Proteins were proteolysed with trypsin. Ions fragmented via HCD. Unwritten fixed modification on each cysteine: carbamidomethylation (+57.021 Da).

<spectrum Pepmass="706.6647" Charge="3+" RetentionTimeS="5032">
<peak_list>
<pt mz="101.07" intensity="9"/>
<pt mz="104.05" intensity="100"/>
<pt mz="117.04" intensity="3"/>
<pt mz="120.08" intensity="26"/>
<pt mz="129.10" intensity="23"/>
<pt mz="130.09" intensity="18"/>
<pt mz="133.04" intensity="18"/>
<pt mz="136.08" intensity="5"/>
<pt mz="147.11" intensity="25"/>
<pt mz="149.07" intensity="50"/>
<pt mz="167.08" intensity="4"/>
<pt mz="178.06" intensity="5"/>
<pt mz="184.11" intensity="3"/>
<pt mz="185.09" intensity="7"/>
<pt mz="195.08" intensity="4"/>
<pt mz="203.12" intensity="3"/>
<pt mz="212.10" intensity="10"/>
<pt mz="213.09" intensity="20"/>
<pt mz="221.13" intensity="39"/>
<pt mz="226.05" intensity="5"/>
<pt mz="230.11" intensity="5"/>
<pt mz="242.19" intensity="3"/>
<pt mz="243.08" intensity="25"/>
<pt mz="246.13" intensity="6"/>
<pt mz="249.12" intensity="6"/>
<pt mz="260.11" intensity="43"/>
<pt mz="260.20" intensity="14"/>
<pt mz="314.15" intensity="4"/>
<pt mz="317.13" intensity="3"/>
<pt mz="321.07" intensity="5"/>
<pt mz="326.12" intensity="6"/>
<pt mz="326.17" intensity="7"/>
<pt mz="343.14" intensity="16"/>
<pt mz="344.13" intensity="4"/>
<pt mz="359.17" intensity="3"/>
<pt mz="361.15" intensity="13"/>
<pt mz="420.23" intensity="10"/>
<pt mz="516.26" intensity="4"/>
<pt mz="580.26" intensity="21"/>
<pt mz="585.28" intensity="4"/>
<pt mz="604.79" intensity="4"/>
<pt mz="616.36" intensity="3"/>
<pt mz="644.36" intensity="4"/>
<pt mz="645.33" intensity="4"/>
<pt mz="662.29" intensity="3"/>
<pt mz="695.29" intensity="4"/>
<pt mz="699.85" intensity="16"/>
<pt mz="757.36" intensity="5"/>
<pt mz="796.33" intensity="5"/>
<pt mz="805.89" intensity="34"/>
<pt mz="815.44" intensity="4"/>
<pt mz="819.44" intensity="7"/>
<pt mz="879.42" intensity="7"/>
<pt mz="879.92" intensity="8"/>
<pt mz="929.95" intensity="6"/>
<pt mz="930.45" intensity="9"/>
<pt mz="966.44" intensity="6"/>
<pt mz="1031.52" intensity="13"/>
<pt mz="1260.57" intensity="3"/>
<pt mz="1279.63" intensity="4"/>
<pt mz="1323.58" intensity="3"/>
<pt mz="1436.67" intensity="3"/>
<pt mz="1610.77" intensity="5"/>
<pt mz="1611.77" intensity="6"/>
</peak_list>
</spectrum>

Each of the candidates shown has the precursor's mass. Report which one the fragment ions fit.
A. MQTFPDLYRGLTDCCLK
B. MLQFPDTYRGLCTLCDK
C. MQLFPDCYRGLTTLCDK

Best fit: A

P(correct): 99%
Fragment matches: 104.05 = imm M; 260.11 = b2; 221.13 = TF-CO internal; 805.89 = y13++; 120.08 = imm F; 147.11 = y1; 243.08 = b2-NH3; 129.10 = y1-H2O; 580.26 = y4; 213.09 = PD internal; 130.09 = y1-NH3; 133.04 = imm C(cam); 343.14 = b3-H2O; 699.85 = y11++; 260.20 = y2; 361.15 = b3; 212.10 = QT-H2O internal; 420.23 = y3; 101.07 = imm Q; 930.45 = y15++ M+1; 879.92 = y14++ M+1; 326.17 = PDL internal; 185.09 = PD-CO internal; 879.42 = y14++; 929.95 = y15++; 249.12 = TF internal; 1611.77 = y13 M+1; 966.44 = y8; 230.11 = QT internal; 136.08 = imm Y; 321.07 = CC internal; 1610.77 = y13; 757.36 = y12++; 796.33 = y6; 344.13 = b3-NH3; 645.33 = PDLYR internal; 695.29 = y5; 242.19 = y2-H2O